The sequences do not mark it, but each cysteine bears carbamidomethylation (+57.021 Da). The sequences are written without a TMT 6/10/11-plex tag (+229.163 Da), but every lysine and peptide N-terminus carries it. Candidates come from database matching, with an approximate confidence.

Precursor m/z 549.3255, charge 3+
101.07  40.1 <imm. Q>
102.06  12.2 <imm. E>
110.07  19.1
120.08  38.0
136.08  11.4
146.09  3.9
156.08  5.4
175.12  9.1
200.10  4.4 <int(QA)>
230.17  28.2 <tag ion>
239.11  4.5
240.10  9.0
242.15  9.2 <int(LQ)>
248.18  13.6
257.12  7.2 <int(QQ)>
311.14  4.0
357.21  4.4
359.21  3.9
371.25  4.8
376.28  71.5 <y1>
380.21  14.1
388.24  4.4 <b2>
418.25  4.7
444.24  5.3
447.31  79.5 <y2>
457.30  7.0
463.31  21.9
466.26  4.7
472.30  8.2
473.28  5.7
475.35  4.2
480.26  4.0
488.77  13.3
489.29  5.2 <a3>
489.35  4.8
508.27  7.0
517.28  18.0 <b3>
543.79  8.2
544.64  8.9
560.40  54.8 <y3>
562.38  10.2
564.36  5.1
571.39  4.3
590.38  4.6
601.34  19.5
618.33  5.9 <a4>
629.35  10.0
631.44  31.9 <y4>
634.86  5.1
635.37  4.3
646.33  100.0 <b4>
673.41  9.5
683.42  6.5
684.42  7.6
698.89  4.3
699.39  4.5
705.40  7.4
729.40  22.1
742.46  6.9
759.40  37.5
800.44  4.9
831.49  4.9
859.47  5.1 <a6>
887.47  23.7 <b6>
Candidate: SAEELQQALAK
Assignment confidence: secure
Formula: C66[13C]8H126N16[15N]2O23 | Precursor mass error: +5.7 ppm | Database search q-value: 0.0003 | Source protein: Golgin subfamily A member 4 (Golga4, Q5U4E6) | Residues the ladder does not order: S1-A2, L5-Q6

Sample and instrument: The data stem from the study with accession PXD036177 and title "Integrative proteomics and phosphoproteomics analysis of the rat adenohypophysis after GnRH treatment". Source species: Rattus norvegicus. Sample conditions: material: adenohypophysis; multiplexed conditions: negative control and GnRH (gonadorelin) treated. Proteolysis was carried out with trypsin. MS2 spectra: HCD, acquired on Q Exactive HF.